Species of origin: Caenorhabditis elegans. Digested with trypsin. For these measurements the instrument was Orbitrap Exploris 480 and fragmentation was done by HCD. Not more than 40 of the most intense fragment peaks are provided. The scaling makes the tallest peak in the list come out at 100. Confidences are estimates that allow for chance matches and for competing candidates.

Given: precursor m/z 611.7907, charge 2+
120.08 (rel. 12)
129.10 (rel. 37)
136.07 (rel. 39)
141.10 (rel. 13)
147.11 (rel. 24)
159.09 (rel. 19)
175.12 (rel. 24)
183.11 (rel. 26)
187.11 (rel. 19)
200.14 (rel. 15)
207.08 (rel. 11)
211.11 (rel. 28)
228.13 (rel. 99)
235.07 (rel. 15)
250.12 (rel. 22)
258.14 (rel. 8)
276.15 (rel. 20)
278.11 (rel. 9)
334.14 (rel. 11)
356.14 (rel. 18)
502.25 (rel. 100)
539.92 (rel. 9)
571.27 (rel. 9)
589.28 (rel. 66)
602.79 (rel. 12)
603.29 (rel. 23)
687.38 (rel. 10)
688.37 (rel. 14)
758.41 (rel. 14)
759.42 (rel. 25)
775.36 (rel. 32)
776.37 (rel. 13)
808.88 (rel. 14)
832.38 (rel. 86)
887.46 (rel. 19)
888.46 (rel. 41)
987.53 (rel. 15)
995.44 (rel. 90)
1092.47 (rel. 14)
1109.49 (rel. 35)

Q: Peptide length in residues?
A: It has 10 residues.

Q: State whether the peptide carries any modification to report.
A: No, there is none to report.

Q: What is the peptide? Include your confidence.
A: INYGWSPEEK 0.99

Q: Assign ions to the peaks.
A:
- y4, 502.25
- b2, 228.13
- y8, 995.44
- y7, 832.38
- y5, 589.28
- Imm-Y, 136.07
- y1-H2O, 129.10
- y9, 1109.49
- y6, 775.36
- b2-NH3, 211.11
- y1, 147.11
- NY-CO internal, 250.12
- y2, 276.15
- Imm-W, 159.09
- PEE internal, 356.14
- a2, 200.14
- NY internal, 278.11
- y5-H2O, 571.27
- y2-H2O, 258.14

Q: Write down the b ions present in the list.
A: b2.

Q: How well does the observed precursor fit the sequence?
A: That is an error of +0.2 ppm, since the calculated m/z is 611.7906.